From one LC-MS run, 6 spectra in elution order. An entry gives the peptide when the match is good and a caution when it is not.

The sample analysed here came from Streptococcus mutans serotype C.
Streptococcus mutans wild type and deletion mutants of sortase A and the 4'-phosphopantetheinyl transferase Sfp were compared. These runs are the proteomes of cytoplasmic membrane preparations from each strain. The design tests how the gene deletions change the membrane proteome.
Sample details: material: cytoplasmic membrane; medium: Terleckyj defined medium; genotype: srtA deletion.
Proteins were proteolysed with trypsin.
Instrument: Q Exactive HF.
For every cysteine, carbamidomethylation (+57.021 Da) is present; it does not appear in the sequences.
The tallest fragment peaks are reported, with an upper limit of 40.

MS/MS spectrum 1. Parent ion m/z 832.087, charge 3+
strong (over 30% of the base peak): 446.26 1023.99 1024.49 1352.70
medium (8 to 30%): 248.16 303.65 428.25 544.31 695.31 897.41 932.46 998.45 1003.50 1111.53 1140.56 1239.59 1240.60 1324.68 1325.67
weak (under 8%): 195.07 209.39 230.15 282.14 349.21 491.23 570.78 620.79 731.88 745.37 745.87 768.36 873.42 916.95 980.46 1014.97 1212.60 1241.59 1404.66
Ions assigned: 248.16 is y2, 349.21 is y3, 446.26 is y4, 932.46 is y9, 1003.50 is y10, 1140.56 is y11, 570.78 is y11 2+, 768.36 is b6, 897.41 is b7, 998.45 is b8, 1111.53 is b9, 1239.59 is b10, 1352.70 is b11, 745.37 is b12 2+, 873.42 is b15 2+, 916.95 is b16 2+, 1023.99 is b18 2+, 230.15 is y2-H2O, 428.25 is y4-H2O, 1324.68 is a11, 745.87 is b12 2+ 13C, 1024.49 is b18 2+ 13C, 1240.60 is b10 13C
Hits:
  TREFSFETLQLHAGQSVDPTTK isolated at M+2 - near certain
Protein's organism: Streptococcus mutans

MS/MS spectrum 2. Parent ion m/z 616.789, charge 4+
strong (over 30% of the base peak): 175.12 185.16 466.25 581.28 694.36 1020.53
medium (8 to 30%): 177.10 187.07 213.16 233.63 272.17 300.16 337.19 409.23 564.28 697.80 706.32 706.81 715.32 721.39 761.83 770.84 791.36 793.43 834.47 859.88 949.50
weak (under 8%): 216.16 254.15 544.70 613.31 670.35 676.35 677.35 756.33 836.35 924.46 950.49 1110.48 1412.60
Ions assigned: 175.12 is y1, 409.23 is y3, 466.25 is y4, 233.63 is y4 2+, 581.28 is y5, 694.36 is y6, 793.43 is y7, 924.46 is y8, 791.36 is y14 2+, 859.88 is y15 2+, 187.07 is b2, 300.16 is b3, 1412.60 is b13, 706.81 is b13 2+, 770.84 is b14 2+, 836.35 is b15 2+, 676.35 is y6-H2O, 677.35 is y6-NH3, 697.80 is b13-H2O 2+, 761.83 is b14-H2O 2+, 185.16 is internal VL-CO, 213.16 is internal VL
Hits:
  EGLMTTIHAYTGDQMVLDGPHR, carrying a sodium ion in place of a proton (+21.982 Da) at an undetermined site - very likely
Protein's organism: Streptococcus mutans

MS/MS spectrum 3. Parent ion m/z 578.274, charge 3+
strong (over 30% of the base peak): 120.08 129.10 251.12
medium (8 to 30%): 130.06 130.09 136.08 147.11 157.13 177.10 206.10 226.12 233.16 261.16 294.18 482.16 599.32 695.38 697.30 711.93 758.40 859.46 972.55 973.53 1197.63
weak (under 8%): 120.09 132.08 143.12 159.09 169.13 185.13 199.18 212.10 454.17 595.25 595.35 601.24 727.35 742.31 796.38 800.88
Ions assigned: 147.11 is y1, 294.18 is y2, 595.35 is y5, 758.40 is y6, 859.46 is y7, 972.55 is y8, 727.35 is y12 2+, 800.88 is y13 2+, 129.10 is y1-H2O, 130.09 is y1-NH3, 251.12 is a2, 233.16 is internal LF-CO, 261.16 is internal LF, 482.16 is internal DDNH, 120.08 is imm F, 136.08 is imm Y
Hits:
  MFDDNHLTYTSLFK isolated at M+1 - near certain
Protein's organism: Streptococcus mutans

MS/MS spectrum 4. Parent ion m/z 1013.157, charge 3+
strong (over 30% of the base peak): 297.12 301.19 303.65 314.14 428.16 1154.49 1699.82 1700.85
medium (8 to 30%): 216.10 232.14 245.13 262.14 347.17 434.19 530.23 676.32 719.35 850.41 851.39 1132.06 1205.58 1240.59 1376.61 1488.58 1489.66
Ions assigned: 262.14 is y2, 434.19 is y4, 676.32 is y6, 1376.61 is y12, 1699.82 is y15, 850.41 is y15 2+, 314.14 is b3, 297.12 is b3-NH3, 428.16 is b4-NH3, 216.10 is internal TN
Hits:
  QGQMLAFSSATNTPIISINRDDLEGDDK isolated at M+1 - toss-up
  QGQMLAFSSATN(deam)TPIISINRDDLEGDDK - long shot

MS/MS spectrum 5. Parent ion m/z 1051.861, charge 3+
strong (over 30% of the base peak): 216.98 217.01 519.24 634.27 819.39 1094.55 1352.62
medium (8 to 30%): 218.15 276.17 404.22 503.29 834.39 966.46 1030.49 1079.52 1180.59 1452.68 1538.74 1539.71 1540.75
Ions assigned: 218.15 is y2, 519.24 is y5, 634.27 is y6, 819.39 is y8, 966.46 is y9, 1079.52 is y10, 1180.59 is y11, 1352.62 is y13, 1538.74 is y15, 276.17 is b2, 404.22 is b3, 503.29 is b4, 1094.55 is b10
Hits:
  FKQVNAYATAPLFYSVGDTLFGKN(deam)GEDAK isolated at M+1 - very likely
Protein's organism: Streptococcus mutans

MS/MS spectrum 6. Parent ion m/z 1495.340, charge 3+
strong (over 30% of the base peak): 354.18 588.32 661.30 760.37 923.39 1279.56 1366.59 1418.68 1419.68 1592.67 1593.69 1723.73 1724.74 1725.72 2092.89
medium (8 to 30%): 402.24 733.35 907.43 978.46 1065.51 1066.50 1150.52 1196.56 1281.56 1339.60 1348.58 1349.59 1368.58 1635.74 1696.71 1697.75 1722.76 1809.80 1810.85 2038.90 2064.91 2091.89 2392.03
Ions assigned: 402.24 is y3, 588.32 is y4, 760.37 is y6, 907.43 is y7, 978.46 is y8, 1065.51 is y9, 1418.68 is y12, 661.30 is b5, 923.39 is b7, 1150.52 is b9, 1279.56 is b10, 1366.59 is b11, 1592.67 is b13, 1723.73 is b14, 2091.89 is b18, 1593.69 is y29-NH3 2+, 1348.58 is b11-H2O, 354.18 is internal PQQ, 1349.59 is b11-H2O 13C, 1419.68 is y12 13C, 1724.74 is b14 13C, 2092.89 is b18 13C
Hits:
  RQNFDFDLNESPEMPAAEPQQTQSSSEPQQSAFGDWNLR isolated at M+2 - long shot
  RQNFDFDLNESPEMPAAEPQQTQSSSEPQ(deam)QSAFGDWNLR isolated at M+1 - long shot
  RQNFDFDLNESPEMPAAEPQQTQSSSEPQQ(deam)SAFGDWNLR isolated at M+1 - long shot
  RQNFDFDLNESPEMPAAEPQQTQ(deam)SSSEPQQSAFGDWNLR isolated at M+1 - long shot
Protein's organism: Streptococcus mutans